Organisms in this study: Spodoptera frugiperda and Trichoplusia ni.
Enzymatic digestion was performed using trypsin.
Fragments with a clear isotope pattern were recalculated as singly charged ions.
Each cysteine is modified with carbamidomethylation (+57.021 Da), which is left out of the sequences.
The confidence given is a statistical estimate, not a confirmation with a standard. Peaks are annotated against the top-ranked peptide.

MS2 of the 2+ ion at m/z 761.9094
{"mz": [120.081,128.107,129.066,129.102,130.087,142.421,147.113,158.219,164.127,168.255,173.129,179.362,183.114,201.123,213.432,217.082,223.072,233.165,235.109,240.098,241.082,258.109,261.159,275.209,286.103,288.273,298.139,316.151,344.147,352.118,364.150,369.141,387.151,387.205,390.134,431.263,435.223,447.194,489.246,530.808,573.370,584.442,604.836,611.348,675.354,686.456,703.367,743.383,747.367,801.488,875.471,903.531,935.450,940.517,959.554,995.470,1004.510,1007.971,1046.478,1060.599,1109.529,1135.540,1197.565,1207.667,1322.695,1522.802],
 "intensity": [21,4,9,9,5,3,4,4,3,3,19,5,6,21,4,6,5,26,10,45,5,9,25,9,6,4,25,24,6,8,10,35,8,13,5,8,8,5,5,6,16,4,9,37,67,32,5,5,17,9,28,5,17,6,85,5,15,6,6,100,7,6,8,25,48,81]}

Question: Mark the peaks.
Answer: {"y1": 147.113, "y2": 275.209, "y5": 573.370, "y6": 686.456, "y7": 801.488, "y9": 959.554, "y10": 1060.599, "y10²⁺": 530.808, "y11": 1207.667, "y12": 1322.695, "b2": 201.123, "b3": 316.151, "b11": 1135.540, "y1-H2O": 129.102, "y1-NH3": 130.087, "y13-H2O²⁺": 703.367, "b2-H2O": 183.114, "b3-H2O": 298.139, "a2": 173.129, "internal-TD": 217.082, "internal-TDF": 364.150, "immonium F": 120.081}

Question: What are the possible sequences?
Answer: VTDFTGTDIGQLKK, probability 99%